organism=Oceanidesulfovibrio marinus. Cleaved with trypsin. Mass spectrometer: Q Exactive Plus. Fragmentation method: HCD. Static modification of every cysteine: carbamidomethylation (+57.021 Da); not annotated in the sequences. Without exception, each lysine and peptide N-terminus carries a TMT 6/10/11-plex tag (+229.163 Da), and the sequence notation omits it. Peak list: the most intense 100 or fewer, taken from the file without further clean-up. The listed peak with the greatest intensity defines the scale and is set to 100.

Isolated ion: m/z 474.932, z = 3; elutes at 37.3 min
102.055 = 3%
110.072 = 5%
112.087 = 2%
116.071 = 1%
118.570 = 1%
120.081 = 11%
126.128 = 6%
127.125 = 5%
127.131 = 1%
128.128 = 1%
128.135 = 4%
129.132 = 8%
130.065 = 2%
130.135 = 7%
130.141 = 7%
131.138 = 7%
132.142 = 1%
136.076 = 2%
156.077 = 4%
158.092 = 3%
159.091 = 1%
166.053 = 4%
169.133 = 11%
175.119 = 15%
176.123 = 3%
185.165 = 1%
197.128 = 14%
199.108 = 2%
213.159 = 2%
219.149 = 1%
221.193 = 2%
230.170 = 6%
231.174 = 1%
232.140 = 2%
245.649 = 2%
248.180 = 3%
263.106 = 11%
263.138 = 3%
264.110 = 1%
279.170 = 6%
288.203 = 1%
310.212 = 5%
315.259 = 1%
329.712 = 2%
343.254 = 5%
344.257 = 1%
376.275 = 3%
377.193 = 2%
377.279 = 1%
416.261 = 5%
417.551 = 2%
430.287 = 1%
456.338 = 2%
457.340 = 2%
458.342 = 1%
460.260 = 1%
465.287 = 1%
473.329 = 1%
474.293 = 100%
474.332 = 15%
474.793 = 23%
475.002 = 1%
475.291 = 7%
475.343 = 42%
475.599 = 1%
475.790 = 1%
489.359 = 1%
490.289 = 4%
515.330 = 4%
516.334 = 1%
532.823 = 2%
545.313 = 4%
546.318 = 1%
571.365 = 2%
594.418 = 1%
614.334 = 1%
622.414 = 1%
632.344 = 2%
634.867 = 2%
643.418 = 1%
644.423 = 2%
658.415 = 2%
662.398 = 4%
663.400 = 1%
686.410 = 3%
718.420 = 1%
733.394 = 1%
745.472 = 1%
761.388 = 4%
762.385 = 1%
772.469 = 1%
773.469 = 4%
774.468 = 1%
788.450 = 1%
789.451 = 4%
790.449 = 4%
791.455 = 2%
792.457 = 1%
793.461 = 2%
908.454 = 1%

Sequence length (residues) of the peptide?
It contains 10 residues.

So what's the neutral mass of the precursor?
The m/z less the proton mass (1.00728), all multiplied by 3, is 1421.774 Da.

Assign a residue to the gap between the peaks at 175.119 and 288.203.
For a gap of 113.084, the match is leucine or isoleucine (L/I), with residue mass 113.084.

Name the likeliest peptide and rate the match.
ISDSEFVQLR
Confidence: 99%

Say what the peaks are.
E immonium 102.06
R-NH3 immonium 112.09
F immonium 120.08
reporter ion 126.13
reporter ion 127.13
reporter ion 127.13
reporter ion 128.13
reporter ion 128.14
reporter ion 129.13
reporter ion 130.14
reporter ion 130.14
reporter ion 131.14
reporter ion M+1 132.14
y1-NH3 158.09
y1 175.12
y1 M+1 176.12
cleaved tag 230.17
cleaved tag M+1 231.17
y2 288.20
a1 315.26
b1 343.25
b1 M+1 344.26
y3 416.26
b2 430.29
y4 515.33
y4 M+1 516.33
b3 545.31
b3 M+1 546.32
b4-H2O 614.33
b4 632.34
y5 662.40
y5 M+1 663.40
a5 733.39
b5 761.39
b5 M+1 762.39
b6 908.45

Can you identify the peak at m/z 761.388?
The peak at m/z 761.388 is the ion b5, which here means the first 5 residues (ISDSE), charge 1+.

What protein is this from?
protein-glutamate O-methyltransferase (DQK91_12875, A0A6P1ZFV8), residues 17 to 26.

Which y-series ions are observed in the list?
y1, y2, y3, y4 and y5.

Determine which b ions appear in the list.
b1, b2, b3, b4, b5 and b6.